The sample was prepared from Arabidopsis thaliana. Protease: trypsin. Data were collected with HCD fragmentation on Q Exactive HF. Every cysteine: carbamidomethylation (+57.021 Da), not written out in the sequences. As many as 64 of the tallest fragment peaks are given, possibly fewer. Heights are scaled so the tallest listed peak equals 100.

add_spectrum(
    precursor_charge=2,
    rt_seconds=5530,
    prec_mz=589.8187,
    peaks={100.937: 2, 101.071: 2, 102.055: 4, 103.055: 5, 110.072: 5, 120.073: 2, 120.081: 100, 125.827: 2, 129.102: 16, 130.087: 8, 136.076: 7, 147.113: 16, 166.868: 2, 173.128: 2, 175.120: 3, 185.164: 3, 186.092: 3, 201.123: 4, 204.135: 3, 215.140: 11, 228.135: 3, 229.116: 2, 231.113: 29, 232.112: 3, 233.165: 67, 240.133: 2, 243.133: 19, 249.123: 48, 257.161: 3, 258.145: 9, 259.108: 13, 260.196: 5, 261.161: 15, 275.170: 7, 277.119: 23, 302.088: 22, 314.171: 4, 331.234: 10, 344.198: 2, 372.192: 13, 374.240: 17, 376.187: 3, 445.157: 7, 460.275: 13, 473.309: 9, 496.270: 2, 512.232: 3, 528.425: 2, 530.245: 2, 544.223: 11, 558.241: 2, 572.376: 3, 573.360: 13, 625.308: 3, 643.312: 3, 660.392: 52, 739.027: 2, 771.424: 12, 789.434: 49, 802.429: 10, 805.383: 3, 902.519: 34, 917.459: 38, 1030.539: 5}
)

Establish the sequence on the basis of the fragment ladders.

Converting the precursor at m/z 589.8187 (2+) to neutral mass gives 1177.623 Da.

y series (read from the C-terminus; start 19.018, water plus a proton):
y1 147.113: +128.095 = K
y2 260.196: +113.083 = L/I
y3 331.234: +71.038 = A
y4 460.275: +129.041 = E
y5 573.360: +113.085 = L/I
y6 660.392: +87.032 = S
y7 789.434: +129.042 = E
y8 902.519: +113.085 = L/I
Last y ion to MH+: 276.11 = possibly E + F (order not shown)

These steps get as far as [276.11 Da]LESLEALK, leaving the gaps open. Read L as L or I.

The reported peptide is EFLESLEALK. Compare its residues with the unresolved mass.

276.11 Da is EF, whose residues add up to 276.111.
Its calculated mass is 1177.623 Da, and the precursor gives 1177.623.

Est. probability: 99%
Identified fragments:
102.055	a(1)
120.081	imm(F)
129.102	y(1)-H2O
130.087	y(1)-NH3
147.113	y(1)
173.128	int SL-CO
201.123	int SL
215.140	int LE-CO
233.165	int FL-CO
243.133	int LE
249.123	a(2)
259.108	b(2)-H2O
260.196	y(2)
261.161	int FL
277.119	b(2)
314.171	int LEA
331.234	y(3)
372.192	b(3)-H2O
460.275	y(4)
573.360	y(5)
660.392	y(6)
771.424	y(7)-H2O
789.434	y(7)
902.519	y(8)